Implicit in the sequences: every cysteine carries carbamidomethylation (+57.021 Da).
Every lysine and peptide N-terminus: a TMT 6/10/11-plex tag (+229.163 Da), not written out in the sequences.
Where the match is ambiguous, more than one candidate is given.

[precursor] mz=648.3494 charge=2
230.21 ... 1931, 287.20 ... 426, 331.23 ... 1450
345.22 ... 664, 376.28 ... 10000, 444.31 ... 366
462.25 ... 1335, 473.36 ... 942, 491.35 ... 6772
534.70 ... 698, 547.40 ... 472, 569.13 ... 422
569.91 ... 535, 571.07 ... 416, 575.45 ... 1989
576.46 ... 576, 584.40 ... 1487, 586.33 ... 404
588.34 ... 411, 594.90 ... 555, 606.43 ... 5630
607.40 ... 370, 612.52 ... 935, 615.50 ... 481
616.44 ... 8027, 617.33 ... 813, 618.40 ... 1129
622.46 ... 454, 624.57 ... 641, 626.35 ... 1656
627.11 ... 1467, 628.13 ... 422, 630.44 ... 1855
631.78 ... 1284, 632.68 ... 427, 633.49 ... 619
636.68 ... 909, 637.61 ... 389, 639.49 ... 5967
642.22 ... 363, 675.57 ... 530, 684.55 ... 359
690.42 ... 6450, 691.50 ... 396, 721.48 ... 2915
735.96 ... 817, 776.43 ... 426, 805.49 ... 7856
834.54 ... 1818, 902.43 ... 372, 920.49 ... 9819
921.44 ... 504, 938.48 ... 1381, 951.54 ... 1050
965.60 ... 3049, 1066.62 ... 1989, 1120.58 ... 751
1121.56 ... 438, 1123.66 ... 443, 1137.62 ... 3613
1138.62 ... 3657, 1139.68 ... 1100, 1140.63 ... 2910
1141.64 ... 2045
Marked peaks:
mz,ion
376.28,y1 +K
491.35,y2 +D
606.43,y3 +D
721.48,y4 +D
834.54,y5 +L
965.60,y6 +M
331.23,b1 +T
462.25,b2 +M
575.45,b3 +L
690.42,b4 +D
805.49,b5 +D
920.49,b6 +D
473.36,y2-H2O
588.34,y3-H2O
444.31,b2-H2O
902.43,b6-H2O
547.40,a3
639.49,precursor-H2O^2
576.46,b3 iso1
607.40,y3 iso1
691.50,b4 iso1
921.44,b6 iso1
Match: TMLDDDK 99%
Mods: only the fixed ones; Molecular formula: C49[13C]8H96N10[15N]2O19S; Precursor mass error: -0.2 ppm; Backbone bonds with an ion: 6 of 6; From protein: Claspin (CLSPN, Q9HAW4); Observed mass: 1294.684 Da; Stretches of unproven order: none

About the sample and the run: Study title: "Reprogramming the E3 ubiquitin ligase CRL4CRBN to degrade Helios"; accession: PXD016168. The sample comes from Homo sapiens. Sample conditions: run type: fraction series; strain: Jurkat; material: cells; health: T-cell acute lymphoblastic leukemia cell line; time: 4 hours; tmt channels: vehicle (DMSO) x3, ALV1 1 µM, ALV2 1 µM; fraction: 12. Digestion was done with trypsin. Measured on Orbitrap Fusion Lumos (CID). MS2 resolution: low (0.5 m/z tolerance).